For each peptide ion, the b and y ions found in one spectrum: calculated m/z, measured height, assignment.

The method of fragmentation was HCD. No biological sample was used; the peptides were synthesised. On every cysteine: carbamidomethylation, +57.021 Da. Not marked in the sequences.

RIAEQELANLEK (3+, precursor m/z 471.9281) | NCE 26
> pk 574.3195 999 <y5>
> pk 727.3734 785 <b6>
> pk 687.4036 645 <y6>
> pk 470.2722 581 <b4>
> pk 598.3307 483 <b5>
> pk 341.2296 308 <b3>
> pk 503.2824 291 <y4>
> pk 816.4462 287 <y7>
> pk 147.1128 135 <y1>
> pk 270.1924 96 <b2>
> pk 389.2395 93 <y3>
> pk 344.2054 90 <y6²⁺>
> pk 364.1903 90 <b6²⁺>
> pk 276.1554 76 <y2>
> pk 299.6690 72 <b5²⁺>
> pk 629.3379 64 <y11²⁺>
> pk 569.8144 43 <b10²⁺>
> pk 840.4574 41 <b7>
> pk 1025.5375 29 <b9>
> pk 472.7560 24 <y8²⁺>
> pk 235.6397 22 <b4²⁺>
> pk 456.2509 22 <b8²⁺>
> pk 420.7323 20 <b7²⁺>

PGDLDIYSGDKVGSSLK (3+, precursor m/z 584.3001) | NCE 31
> pk 827.4202 999 <y16²⁺>
> pk 498.2195 570 <b5>
> pk 270.1085 470 <b3>
> pk 147.1128 394 <y1>
> pk 570.7984 385 <y11²⁺>
> pk 627.3405 372 <y12²⁺>
> pk 977.5262 365 <y10>
> pk 684.8539 360 <y13²⁺>
> pk 611.3035 357 <b6>
> pk 491.2824 348 <y5>
> pk 798.9094 331 <y15²⁺>
> pk 590.3508 327 <y6>
> pk 489.2667 296 <y10²⁺>
> pk 155.0815 234 <b2>
> pk 741.3959 227 <y14²⁺>
> pk 1140.5895 226 <y11>
> pk 890.4942 206 <y9>
> pk 383.1925 160 <b4>
> pk 359.7265 129 <y7²⁺>
> pk 774.3668 104 <b7>
> pk 445.7507 99 <y9²⁺>
> pk 718.4457 83 <y7>
> pk 1033.4473 82 <b10>
> pk 260.1969 81 <y2>
> pk 746.3517 65 <b15²⁺>
> pk 833.4727 53 <y8>
> pk 630.8090 50 <b12²⁺>
> pk 347.2289 42 <y3>
> pk 434.2609 34 <y4>
> pk 417.2400 33 <y8²⁺>
> pk 1253.6736 26 <y12>
> pk 861.3989 23 <b8>
> pk 1161.5422 22 <b11>
> pk 1368.7006 21 <y13>
> pk 295.6790 16 <y6²⁺>
> pk 802.8937 15 <b16²⁺>
> pk 659.3197 13 <b13²⁺>
> pk 918.4203 10 <b9>
> pk 581.2748 8 <b11²⁺>

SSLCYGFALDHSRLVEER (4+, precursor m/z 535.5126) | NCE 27
> pk 764.8970 999 <y13²⁺>
> pk 617.9651 982 <y15³⁺>
> pk 564.6215 611 <y14³⁺>
> pk 846.4286 530 <y14²⁺>
> pk 662.8521 481 <y11²⁺>
> pk 627.3335 337 <y10²⁺>
> pk 655.6597 327 <y16³⁺>
> pk 510.2671 267 <y13³⁺>
> pk 175.0713 239 <b2>
> pk 736.3862 232 <y12²⁺>
> pk 513.2780 209 <y8²⁺>
> pk 570.7914 201 <y9²⁺>
> pk 612.6297 144 <b16³⁺>
> pk 926.4440 143 <y15²⁺>
> pk 304.1616 100 <y2>
> pk 491.2599 91 <y12³⁺>
> pk 442.2371 85 <y11³⁺>
> pk 175.1190 60 <y1>
> pk 418.5581 57 <y10³⁺>
> pk 684.6704 45 <y17³⁺>
> pk 448.1860 40 <b4>
> pk 444.7485 37 <y7²⁺>
> pk 342.5211 36 <y8³⁺>
> pk 288.1554 32 <b3>
> pk 668.2708 28 <b6>
> pk 532.2725 26 <y4>
> pk 380.8634 19 <y9³⁺>
> pk 433.2041 13 <y3>

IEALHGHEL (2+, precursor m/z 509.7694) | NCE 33
> pk 243.1339 999 <b2>
> pk 776.4050 600 <y7>
> pk 592.2838 542 <y5>
> pk 905.4476 461 <y8>
> pk 455.2249 362 <y4>
> pk 314.1711 329 <b3>
> pk 444.2221 276 <b8²⁺>
> pk 398.2034 262 <y3>
> pk 453.2274 259 <y8²⁺>
> pk 758.3944 192 <b7>
> pk 705.3679 187 <y6>
> pk 887.4370 167 <b8>
> pk 388.7061 148 <y7²⁺>
> pk 296.6455 141 <y5²⁺>
> pk 132.1019 121 <y1>
> pk 379.7008 113 <b7²⁺>
> pk 353.1876 90 <y6²⁺>
> pk 621.3355 50 <b6>
> pk 564.3140 45 <b5>

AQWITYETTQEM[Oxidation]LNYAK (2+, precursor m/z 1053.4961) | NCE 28
> pk 386.1823 999 <b3>
> pk 200.1030 679 <b2>
> pk 1214.5721 529 <y10>
> pk 1607.7257 504 <y13>
> pk 1343.6147 499 <y11>
> pk 499.2664 310 <b4>
> pk 495.2562 308 <y4>
> pk 1113.5245 302 <y9>
> pk 1012.4768 152 <y8>
> pk 1506.6781 151 <y12>
> pk 892.4199 127 <b7>
> pk 218.1499 108 <y2>
> pk 381.2133 105 <y3>
> pk 600.3140 105 <b5>
> pk 953.9482 97 <y15²⁺>

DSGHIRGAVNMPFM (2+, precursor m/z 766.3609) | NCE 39
> pk 504.2545 999 <b10²⁺>
> pk 1007.5017 803 <b10>
> pk 297.1267 560 <y2>
> pk 394.1795 525 <y3>
> pk 447.2330 346 <b9²⁺>
> pk 397.6988 333 <b8²⁺>
> pk 397.1466 275 <b4>
> pk 893.4588 240 <b9>
> pk 1138.5422 236 <b11>
> pk 794.3904 164 <b8>
> pk 569.7747 118 <b11²⁺>
> pk 666.3318 115 <b6>
> pk 150.0583 112 <y1>
> pk 510.2307 100 <b5>
> pk 525.2200 58 <y4>
> pk 362.1803 48 <b7²⁺>
> pk 1022.4910 36 <y9>
> pk 723.3533 35 <b7>
> pk 1135.5751 30 <y10>
> pk 203.0663 23 <b2>
> pk 618.3011 21 <b12²⁺>